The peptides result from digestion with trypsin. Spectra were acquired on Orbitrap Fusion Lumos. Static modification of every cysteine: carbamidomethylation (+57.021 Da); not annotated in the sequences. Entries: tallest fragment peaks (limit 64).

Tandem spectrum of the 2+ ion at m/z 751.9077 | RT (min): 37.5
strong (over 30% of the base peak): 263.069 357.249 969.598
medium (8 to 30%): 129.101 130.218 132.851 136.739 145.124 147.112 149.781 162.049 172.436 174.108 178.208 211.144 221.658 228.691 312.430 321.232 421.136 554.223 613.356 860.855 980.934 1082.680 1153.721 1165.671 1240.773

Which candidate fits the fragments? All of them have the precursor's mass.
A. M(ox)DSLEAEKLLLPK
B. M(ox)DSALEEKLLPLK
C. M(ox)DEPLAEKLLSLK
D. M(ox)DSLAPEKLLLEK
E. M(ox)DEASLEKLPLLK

B
Number of matched b and y ions: 5 for A, 7 for B, 3 for C, 5 for D and 3 for E.

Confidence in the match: 0.99
Peak identities:
147.112: y1
357.249: y3
969.598: y8
1082.680: y9
1153.721: y10
263.069: b2
421.136: b4
129.101: y1-H2O
211.144: int(LP)